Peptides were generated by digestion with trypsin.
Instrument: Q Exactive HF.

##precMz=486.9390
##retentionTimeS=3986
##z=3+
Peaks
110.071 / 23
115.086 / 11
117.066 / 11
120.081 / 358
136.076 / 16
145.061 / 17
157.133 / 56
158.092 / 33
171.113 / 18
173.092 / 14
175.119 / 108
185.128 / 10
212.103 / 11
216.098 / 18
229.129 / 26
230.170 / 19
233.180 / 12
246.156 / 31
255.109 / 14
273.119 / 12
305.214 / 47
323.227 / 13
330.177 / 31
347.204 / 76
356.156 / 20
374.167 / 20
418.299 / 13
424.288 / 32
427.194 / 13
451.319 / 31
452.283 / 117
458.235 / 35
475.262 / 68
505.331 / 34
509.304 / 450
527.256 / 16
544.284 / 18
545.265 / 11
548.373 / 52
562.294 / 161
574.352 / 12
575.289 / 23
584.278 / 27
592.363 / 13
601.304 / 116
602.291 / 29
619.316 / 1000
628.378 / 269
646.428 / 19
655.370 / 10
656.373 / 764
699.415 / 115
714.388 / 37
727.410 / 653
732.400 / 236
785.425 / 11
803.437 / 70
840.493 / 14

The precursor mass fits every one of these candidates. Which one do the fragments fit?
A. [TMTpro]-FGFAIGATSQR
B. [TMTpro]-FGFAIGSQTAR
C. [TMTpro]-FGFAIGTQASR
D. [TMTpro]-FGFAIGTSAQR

B. Match counts for b and y ions: 10 for A, 13 for B, 10 for C and 10 for D.

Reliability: confident
Ion assignments: 175.119 = y1 | 246.156 = y2 | 347.204 = y3 | 475.262 = y4 | 562.294 = y5 | 619.316 = y6 | 732.400 = y7 | 803.437 = y8 | 452.283 = b1 | 509.304 = b2 | 656.373 = b3 | 727.410 = b4 | 840.493 = b5 | 158.092 = y1-NH3 | 229.129 = y2-NH3 | 330.177 = y3-NH3 | 458.235 = y4-NH3 | 544.284 = y5-H2O | 545.265 = y5-NH3 | 601.304 = y6-H2O | 602.291 = y6-NH3 | 714.388 = y7-H2O | 785.425 = y8-H2O | 424.288 = a1 | 628.378 = a3 | 699.415 = a4 | 117.066 = internal GS-CO | 145.061 = internal GS | 157.133 = internal AI-CO | 171.113 = internal IG | 173.092 = internal TA | 185.128 = internal AI | 216.098 = internal SQ | 255.109 = internal GSQ-H2O | 273.119 = internal GSQ | 374.167 = internal GSQT | 120.081 = F immonium | 305.214 = intact tag